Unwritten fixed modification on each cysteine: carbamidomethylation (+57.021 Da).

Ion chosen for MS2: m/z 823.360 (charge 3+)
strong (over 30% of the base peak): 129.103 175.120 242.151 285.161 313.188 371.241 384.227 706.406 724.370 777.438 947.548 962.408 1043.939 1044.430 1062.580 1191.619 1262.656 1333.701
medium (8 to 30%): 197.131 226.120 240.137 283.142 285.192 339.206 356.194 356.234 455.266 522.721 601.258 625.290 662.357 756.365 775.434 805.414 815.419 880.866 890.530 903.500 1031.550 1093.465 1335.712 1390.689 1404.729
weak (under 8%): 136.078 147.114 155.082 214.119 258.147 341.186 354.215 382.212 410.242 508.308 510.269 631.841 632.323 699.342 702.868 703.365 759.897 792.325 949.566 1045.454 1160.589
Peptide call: GPQVYYLSNAESDGRDDHCER
Conf.: probable
Modified residues: only the fixed ones
Share of listed intensity explained: 19%
Cleavages seen: 8 of 20
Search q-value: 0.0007
Residues whose order the peaks leave open: G1-P2, L7-D13, G14-D17, H18-E20
Peak identities: 136.078 = imm Y; 155.082 = b2; 175.120 = y1; 283.142 = b3; 354.215 = a4; 382.212 = b4; 522.721 = y8^2+; 601.258 = y4; 880.866 = y15^2+; 962.408 = y16^2+; 1043.939 = y17^2+; 1044.430 = y8; 1093.465 = y18^2+

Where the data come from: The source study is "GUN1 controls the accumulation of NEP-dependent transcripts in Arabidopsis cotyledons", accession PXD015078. Taxonomy: Arabidopsis thaliana. Recorded for this sample: strain: Col-0; genotype: wild type; material: seedlings (cotyledons); treatment: lincomycin; time: 6 days after sowing; extract: soluble protein fraction. Proteins were digested with trypsin. Tandem mass spectra were obtained on Q Exactive.